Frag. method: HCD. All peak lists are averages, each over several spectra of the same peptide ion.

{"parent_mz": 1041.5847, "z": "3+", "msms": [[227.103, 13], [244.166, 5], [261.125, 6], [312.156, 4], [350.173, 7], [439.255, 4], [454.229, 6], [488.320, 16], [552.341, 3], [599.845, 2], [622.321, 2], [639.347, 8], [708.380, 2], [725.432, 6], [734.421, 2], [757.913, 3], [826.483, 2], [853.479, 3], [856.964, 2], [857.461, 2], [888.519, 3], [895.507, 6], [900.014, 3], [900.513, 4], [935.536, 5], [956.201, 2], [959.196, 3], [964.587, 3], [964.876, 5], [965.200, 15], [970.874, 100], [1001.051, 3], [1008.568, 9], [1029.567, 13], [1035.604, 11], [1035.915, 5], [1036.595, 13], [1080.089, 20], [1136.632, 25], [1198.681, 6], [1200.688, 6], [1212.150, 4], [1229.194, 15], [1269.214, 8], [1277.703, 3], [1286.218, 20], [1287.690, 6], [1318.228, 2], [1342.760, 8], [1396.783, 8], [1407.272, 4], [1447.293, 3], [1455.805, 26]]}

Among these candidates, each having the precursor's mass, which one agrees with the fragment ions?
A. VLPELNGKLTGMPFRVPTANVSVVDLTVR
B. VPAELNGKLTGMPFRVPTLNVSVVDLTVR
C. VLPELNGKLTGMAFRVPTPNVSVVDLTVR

Candidate C: VLPELNGKLTGMAFRVPTPNVSVVDLTVR. For the b and y ions, the match counts are 17 for A, 4 for B and 22 for C.

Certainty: secure
Labelled peaks: 227.10: internal PE, 439.26: b4+, 454.23: internal PELN, 488.32: y4+, 552.34: b5+, 599.85: y11++, 639.35: internal PELNGK, 826.48: y15++, 888.52: y8+, 900.01: y16++, 900.51: y16++ isotope, 935.54: y17++, 964.59: b9+, 970.87: y27+++, 1001.05: y18++, 1008.57: y28+++, 1029.57: y19++, 1035.92: prec-NH3+++, 1080.09: y20++, 1136.63: y21++, 1198.68: y11+, 1200.69: y22++, 1229.19: y23++, 1277.70: y24-NH3++, 1286.22: y24++, 1318.23: b25++, 1342.76: y25++, 1396.78: y13+, 1407.27: y26++, 1447.29: y27-NH3++, 1455.81: y27++